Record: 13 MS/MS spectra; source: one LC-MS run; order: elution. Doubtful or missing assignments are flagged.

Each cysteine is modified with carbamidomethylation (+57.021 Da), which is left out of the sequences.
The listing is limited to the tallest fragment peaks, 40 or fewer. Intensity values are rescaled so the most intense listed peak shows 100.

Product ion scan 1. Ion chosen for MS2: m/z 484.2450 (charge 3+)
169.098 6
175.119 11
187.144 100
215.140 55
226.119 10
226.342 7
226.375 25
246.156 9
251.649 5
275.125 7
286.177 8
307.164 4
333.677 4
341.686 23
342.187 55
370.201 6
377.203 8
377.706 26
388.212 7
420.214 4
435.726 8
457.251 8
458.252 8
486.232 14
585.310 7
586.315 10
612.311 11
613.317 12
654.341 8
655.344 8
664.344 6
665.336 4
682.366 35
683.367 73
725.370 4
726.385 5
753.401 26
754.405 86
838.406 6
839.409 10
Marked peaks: 175.12 y1 +R, 246.16 y2 +A, 612.31 y6, 838.41 y8 +PE, 275.13 b2 +HH, 388.21 b3 +L, 613.32 b5 +PQ, 307.16 b5^2+, 839.41 b7 +PE, 420.21 b7^2+, 370.20 b3-H2O
Top candidate: HHLPQPEGPPDAR [good]
Protein match: Protein Shroom2 (SHROOM2, Q13796) | Protein's organism: Homo sapiens

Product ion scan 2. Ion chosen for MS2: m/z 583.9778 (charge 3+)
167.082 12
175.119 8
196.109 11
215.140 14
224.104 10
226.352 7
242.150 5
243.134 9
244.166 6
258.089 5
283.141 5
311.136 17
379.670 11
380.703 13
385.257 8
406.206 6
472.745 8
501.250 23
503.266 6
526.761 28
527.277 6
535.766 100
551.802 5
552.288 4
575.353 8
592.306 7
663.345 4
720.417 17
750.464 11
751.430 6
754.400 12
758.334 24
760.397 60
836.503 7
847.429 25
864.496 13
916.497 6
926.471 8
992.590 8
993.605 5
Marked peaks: 501.25 y4, 758.33 y6 +PC, 379.67 y6^2+, 754.40 y13^2+, 503.27 y13^3+, 243.13 b2 +IE, 864.50 b8, 992.59 b9 +K, 215.14 a2, 836.50 a8
Top candidate: IEPRGPTIKPCPPCK [good]

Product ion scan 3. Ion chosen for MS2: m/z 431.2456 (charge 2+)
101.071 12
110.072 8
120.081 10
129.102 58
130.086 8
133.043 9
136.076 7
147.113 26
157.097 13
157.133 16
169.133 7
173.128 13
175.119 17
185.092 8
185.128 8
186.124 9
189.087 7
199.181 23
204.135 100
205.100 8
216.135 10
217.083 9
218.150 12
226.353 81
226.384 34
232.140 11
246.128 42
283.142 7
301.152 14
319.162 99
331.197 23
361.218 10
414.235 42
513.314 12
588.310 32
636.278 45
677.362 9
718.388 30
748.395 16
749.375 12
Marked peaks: 147.11 y1 +K, 331.20 y3 +PS, 677.36 y6 +QAF, 748.40 y7 +A, 185.13 b2 +IA, 129.10 y1-H2O, 130.09 y1-NH3, 216.14 y2-H2O, 157.13 a2, 101.07 Q immonium, 120.08 F immonium
Top candidate: IAQAFPSK [good]
Protein match: Microtubule-associated serine/threonine-protein kinase 4 (MAST4, O15021) | Protein's organism: Homo sapiens

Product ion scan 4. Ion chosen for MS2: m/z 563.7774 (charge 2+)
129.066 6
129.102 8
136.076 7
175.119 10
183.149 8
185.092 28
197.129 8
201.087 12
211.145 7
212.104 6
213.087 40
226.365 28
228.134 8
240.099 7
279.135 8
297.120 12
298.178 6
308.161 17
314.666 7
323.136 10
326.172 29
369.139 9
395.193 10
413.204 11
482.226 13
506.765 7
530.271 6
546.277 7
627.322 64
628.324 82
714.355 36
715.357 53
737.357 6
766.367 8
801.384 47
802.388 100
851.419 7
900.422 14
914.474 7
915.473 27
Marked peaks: 175.12 y1 +R, 530.27 y6, 627.32 y7 +P, 714.36 y8 +S, 801.38 y9 +S, 914.47 y10 +L, 213.09 b2 +DP, 326.17 b3 +L, 413.20 b4 +S, 308.16 b3-H2O, 395.19 b4-H2O, 482.23 b5-H2O, 185.09 a2, 298.18 a3, 183.15 internal PL-CO, 211.15 internal PL, 212.10 internal PGG
Top candidate: DPLSSPGGPGSR [firm]
Protein match: Echinoderm microtubule-associated protein-like 3 (EML3, Q32P44) | Protein's organism: Homo sapiens

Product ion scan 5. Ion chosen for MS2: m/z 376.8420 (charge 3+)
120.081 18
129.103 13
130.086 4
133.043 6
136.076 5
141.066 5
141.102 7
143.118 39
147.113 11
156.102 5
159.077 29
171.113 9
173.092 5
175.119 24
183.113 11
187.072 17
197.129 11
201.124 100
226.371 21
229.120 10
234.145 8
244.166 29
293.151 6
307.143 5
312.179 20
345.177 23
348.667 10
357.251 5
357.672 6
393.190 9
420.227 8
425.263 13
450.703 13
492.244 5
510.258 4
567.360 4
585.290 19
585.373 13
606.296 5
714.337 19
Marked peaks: 175.12 y1 +R, 312.18 y2 +H, 425.26 y3 +L, 585.29 y4 +C, 293.15 y4^2+, 714.34 y5 +E, 357.67 y5^2+, 393.19 y6^2+ +A, 450.70 y7^2+ +D, 229.12 b2 +DL, 348.67 y5-H2O^2+, 201.12 a2, 159.08 internal DA-CO, 187.07 internal DA, 133.04 C(cam) immonium
Top candidate: DLDAECLHR [firm]
Protein match: Keratin, type II cytoskeletal 80 (KRT80, Q6KB66) | Protein's organism: Homo sapiens

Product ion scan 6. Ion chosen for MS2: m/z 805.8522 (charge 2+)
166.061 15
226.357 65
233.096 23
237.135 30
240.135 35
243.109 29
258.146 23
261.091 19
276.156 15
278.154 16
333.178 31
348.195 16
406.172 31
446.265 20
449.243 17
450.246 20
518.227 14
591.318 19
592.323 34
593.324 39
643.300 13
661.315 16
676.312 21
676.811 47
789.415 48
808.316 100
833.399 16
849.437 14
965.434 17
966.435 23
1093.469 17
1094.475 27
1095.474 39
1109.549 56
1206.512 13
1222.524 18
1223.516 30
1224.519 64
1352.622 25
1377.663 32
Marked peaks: 276.16 y2 +EK, 333.18 y3 +G, 446.27 y4 +L, 833.40 y7 +EEE, 1093.47 y9 +EM, 1222.52 y10 +E, 261.09 b2 +ME, 518.23 b4 +KE, 258.15 y2-H2O, 233.10 a2
Top candidate: MEKEEMEEELGEK [firm]
Protein match: Cingulin (CGN, Q9P2M7) | Protein's organism: Homo sapiens

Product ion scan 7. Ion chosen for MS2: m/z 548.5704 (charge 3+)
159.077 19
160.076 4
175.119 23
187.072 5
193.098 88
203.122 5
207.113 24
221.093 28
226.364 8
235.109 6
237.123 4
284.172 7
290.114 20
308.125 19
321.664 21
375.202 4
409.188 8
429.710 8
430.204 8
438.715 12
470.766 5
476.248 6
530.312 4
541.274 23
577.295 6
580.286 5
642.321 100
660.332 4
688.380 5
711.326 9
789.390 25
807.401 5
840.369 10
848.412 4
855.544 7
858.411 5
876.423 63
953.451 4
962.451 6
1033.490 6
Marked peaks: 284.17 y2 +HK, 530.31 y4 +FV, 688.38 y6 +SA, 848.41 y7 +C, 962.45 y8 +N, 1033.49 y9 +A, 187.07 b2 +DA, 159.08 a2
Top candidate: DAYTCANCSAFVHK [good]
Protein match: A-kinase anchor protein 13 (AKAP13, Q12802) | Protein's organism: Homo sapiens

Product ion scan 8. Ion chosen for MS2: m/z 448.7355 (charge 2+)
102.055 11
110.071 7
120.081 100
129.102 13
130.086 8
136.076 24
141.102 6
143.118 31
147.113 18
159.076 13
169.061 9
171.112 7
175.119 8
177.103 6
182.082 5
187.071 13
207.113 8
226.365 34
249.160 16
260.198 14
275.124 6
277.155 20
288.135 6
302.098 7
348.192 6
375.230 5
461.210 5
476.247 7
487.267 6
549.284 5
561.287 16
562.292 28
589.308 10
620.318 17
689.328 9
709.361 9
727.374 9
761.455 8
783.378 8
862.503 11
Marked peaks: 175.12 y1 +R, 549.28 y4 +LCT, 620.32 y5 +A, 783.38 y6 +Y, 277.16 b2 +LY, 348.19 b3 +A, 249.16 a2, 136.08 Y immonium
Top candidate: LYALCTR [firm]
Protein match: Metal transporter CNNM4 (CNNM4, Q6P4Q7) | Protein's organism: Homo sapiens

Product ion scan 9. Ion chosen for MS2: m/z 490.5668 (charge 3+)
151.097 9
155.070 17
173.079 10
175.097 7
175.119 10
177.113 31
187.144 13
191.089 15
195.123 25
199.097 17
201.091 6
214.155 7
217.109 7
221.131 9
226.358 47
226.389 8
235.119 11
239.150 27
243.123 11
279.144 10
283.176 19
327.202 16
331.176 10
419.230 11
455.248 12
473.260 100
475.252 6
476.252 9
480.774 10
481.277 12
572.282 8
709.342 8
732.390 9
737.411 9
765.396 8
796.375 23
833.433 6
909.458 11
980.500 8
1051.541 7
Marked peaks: 175.12 y1 +R, 572.28 y4 +SYF, 709.34 y5 +H, 796.38 y6 +S, 909.46 y7 +L, 980.50 y8 +A, 1051.54 y9 +A
Top candidate: MSAEAALSHSYFR [good]
Protein match: Cyclin-dependent kinase 18 (CDK18, Q07002) | Protein's organism: Homo sapiens

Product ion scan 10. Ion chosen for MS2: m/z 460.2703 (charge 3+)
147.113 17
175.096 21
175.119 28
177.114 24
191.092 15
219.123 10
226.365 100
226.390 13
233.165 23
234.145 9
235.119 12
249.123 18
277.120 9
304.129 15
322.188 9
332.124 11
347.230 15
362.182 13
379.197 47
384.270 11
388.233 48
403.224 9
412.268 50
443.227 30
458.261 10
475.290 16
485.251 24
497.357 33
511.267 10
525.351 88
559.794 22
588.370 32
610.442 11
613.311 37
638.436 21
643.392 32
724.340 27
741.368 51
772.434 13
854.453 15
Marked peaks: 175.12 y1 +R, 322.19 y2 +F, 485.25 y3 +Y, 613.31 y4 +Q, 741.37 y5 +Q, 854.45 y6 +I, 412.27 b4, 525.35 b5 +I, 638.44 b6 +I, 724.34 y5-NH3, 384.27 a4, 497.36 a5, 610.44 a6
Top candidate: RAALIIQQYFR [firm]
Protein match: Unconventional myosin-Vc (MYO5C, Q9NQX4) | Protein's organism: Homo sapiens

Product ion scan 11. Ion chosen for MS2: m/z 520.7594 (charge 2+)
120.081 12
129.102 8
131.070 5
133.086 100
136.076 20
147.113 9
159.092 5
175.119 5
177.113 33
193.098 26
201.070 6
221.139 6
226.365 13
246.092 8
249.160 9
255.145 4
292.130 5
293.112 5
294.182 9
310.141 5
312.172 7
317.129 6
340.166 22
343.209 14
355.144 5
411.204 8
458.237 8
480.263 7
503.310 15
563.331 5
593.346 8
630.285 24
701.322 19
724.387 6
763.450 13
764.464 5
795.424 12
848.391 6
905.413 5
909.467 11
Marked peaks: 147.11 y1 +K, 294.18 y2 +F, 480.26 y3 +W, 593.35 y4 +L, 724.39 y5 +M, 795.42 y6 +A, 909.47 y7 +N, 246.09 b2 +MN, 317.13 b3 +A, 129.10 y1-H2O, 120.08 F immonium, 159.09 W immonium
Top candidate: MNAMLWFK [firm]
Protein match: Ras-specific guanine nucleotide-releasing factor RalGPS2 (RALGPS2, Q86X27) | Protein's organism: Homo sapiens

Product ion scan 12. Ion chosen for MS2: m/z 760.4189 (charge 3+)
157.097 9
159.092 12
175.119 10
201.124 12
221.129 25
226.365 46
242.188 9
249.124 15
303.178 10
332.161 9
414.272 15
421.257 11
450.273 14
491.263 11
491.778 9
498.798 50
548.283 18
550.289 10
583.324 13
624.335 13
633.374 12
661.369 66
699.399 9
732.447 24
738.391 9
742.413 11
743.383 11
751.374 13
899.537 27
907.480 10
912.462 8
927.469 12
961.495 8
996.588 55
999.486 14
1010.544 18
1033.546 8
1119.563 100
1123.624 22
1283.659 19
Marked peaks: 414.27 y4, 899.54 y9, 450.27 y9^2+, 996.59 y10 +P, 498.80 y10^2+, 743.38 b8, 1010.54 b11 +GPL, 1123.62 b12 +L, 1283.66 b13 +C, 242.19 y2-H2O, 157.10 a2, 583.32 internal PPGAFL
Top candidate: SPPGPHGLGPLLCPPGAFLPGLK [good]
Protein match: Neurogenic locus notch homolog protein 3 (NOTCH3, Q9UM47) | Protein's organism: Homo sapiens

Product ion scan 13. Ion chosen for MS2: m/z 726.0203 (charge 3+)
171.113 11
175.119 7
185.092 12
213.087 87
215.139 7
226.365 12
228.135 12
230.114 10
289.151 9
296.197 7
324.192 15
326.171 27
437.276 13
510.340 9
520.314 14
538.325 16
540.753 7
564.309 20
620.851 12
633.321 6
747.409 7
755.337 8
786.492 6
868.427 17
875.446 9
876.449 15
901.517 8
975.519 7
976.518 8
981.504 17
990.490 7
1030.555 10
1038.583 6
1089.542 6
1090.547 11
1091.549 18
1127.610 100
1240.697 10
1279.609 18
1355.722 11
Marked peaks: 990.49 y9
Top candidate: METGDPITVIEGSPDSTIWK [tentative]

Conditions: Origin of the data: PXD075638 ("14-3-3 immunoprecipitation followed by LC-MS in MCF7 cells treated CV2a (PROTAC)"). This sample is of Homo sapiens origin. Pan-14-3-3 antibody immunoprecipitation from 1 mg lysate on protein A/G magnetic beads, on-bead trypsin digestion, C18 desalting; nanoLC C18 50 cm, 68 min gradient, Orbitrap Exploris 480, DDA HCD positive mode. Sample details: strain: MCF7; material: cells; extract: pan-14-3-3 immunoprecipitation. Enzyme: trypsin. The fragmentation method was HCD, and the measurements were made on Orbitrap Exploris 480.